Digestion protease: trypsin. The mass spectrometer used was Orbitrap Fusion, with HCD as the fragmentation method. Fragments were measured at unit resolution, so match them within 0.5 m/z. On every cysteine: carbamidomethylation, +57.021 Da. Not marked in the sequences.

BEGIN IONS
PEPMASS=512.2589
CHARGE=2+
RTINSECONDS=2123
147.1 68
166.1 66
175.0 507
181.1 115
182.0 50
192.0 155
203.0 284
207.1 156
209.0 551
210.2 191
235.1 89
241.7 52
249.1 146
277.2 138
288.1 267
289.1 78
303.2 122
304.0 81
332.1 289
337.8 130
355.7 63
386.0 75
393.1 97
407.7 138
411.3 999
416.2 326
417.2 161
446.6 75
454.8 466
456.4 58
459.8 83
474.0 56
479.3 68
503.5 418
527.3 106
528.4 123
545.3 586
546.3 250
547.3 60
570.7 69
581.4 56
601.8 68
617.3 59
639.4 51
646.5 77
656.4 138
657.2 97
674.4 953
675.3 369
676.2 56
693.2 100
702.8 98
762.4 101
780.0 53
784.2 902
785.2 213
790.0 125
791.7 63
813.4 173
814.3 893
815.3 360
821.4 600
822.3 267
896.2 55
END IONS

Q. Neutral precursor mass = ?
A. The calculation (m/z − 1.00728) × 2 returns 1022.503 Da.

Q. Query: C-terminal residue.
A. Lysine, K.

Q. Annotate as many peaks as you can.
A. 147.1 y1, 175.0 a2, 203.0 b2, 303.2 y2, 332.1 b3-H2O, 337.8 y5^2, 411.3 y6^2, 416.2 y3, 454.8 y7^2, 503.5 prec-H2O^2, 527.3 y4-H2O, 545.3 y4, 546.3 y4 iso1, 674.4 y5, 675.3 y5 iso1, 693.2 a6, 821.4 y6, 822.3 y6 iso1

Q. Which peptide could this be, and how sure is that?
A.
1. DSFEELRK (confidence 99%)

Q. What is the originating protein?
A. 4-phosphoerythronate dehydrogenase (pdxB, D6GQH3), residues 294 to 301.

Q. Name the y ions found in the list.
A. y1, y2, y3, y4, y5, y6 and y7.